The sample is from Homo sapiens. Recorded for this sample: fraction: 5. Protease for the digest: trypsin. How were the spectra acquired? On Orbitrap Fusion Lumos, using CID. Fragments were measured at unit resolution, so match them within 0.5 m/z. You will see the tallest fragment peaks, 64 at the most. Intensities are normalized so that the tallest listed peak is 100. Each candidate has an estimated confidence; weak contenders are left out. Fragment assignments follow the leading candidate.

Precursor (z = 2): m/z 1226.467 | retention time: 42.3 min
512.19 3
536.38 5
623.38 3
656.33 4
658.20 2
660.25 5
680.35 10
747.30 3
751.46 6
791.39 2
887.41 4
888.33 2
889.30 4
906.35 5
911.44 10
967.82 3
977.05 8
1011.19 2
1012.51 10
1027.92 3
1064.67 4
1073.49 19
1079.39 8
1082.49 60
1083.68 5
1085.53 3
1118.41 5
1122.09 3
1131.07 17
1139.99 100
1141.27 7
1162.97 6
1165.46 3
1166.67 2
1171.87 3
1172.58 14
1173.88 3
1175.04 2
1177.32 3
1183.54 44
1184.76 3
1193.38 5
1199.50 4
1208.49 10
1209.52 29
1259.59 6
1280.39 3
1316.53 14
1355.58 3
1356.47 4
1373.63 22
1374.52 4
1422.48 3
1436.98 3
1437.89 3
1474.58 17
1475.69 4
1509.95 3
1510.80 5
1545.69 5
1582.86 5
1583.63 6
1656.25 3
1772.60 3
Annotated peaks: [(536.38, "y2"), (623.38, "y3"), (680.35, "y4"), (751.46, "y5"), (911.44, "y6"), (1012.51, "y7"), (1172.58, "y8"), (1259.59, "y9"), (1316.53, "y10"), (1373.63, "y11"), (1474.58, "y12"), (1545.69, "y13"), (977.05, "y16++"), (1082.49, "y18++"), (1139.99, "y19++"), (660.25, "b5"), (747.30, "b6"), (1079.39, "b9"), (1193.38, "b11"), (1280.39, "b12"), (1772.60, "b16"), (1355.58, "y11-H2O"), (1073.49, "y18-H2O++"), (1131.07, "y19-H2O++"), (889.30, "b7-H2O"), (1118.41, "b10-H2O"), (1422.48, "b13-H2O"), (1165.46, "a11"), (1374.52, "y11 iso1"), (1475.69, "y12 iso1")]
Possible sequences: {"[Acetyl]-MDPNC[Carbamidomethyl]SC[Carbamidomethyl]ATGGSC[Carbamidomethyl]TC[Carbamidomethyl]AGSC[Carbamidomethyl]K[TMT6plex]": "99%"}
Mods: acetylation on the N-terminus, carbamidomethylation on C5, carbamidomethylation on C7, carbamidomethylation on C13, carbamidomethylation on C15, carbamidomethylation on C19 and a TMT 6/10/11-plex tag on K20; Calculated mass: 2450.9254 Da; Explained intensity: 66%; Cleavages seen: 17 of 19; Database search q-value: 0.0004; Stretches of unproven order: P3-N4, C19-K20